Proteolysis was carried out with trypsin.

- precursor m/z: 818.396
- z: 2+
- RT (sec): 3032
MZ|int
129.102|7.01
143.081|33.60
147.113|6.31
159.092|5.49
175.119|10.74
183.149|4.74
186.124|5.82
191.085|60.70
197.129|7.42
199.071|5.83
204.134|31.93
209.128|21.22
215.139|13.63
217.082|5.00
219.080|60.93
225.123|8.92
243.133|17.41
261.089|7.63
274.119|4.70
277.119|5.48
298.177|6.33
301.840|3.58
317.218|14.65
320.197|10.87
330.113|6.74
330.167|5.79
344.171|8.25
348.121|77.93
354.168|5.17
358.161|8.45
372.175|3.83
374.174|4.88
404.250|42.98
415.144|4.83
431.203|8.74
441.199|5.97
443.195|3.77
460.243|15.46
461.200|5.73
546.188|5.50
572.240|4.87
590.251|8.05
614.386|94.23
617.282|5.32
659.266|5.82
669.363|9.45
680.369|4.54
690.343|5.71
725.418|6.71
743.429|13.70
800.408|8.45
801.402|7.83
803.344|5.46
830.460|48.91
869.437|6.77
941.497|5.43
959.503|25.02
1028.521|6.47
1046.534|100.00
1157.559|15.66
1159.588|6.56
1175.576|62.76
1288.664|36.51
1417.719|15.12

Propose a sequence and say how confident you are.
SMELESESEPISLGK - 99%

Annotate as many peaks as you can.
147.113: y1; 204.134: y2; 317.218: y3; 404.250: y4; 614.386: y6; 743.429: y7; 830.460: y8; 959.503: y9; 1046.534: y10; 1175.576: y11; 1288.664: y12; 219.080: b2; 348.121: b3; 590.251: b5; 129.102: y1-H2O; 186.124: y2-H2O; 725.418: y7-H2O; 941.497: y9-H2O; 1028.521: y10-H2O; 1157.559: y11-H2O; 330.113: b3-H2O; 443.195: b4-H2O; 572.240: b5-H2O; 659.266: b6-H2O; 191.085: a2; 199.071: int. ES-H2O; 215.139: int. EL-CO; 217.082: int. ES; 225.123: int. EL-H2O; 243.133: int. EL; 261.089: int. ME; 298.177: int. PIS; 330.167: int. LES; 354.168: int. ELE-H2O; 372.175: int. ELE; 374.174: int. MEL

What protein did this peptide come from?
Peptidyl-prolyl cis-trans isomerase (SMACR_08818, A0A8S8ZGL9), residues 119 to 133.

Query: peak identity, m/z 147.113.
Identity of m/z 147.113: y1 - the last residue (K), charge 1+.

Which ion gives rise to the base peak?
The ion observed at m/z 1046.534 is y10. It represents the last 10 residues (SESEPISLGK), charge 1+.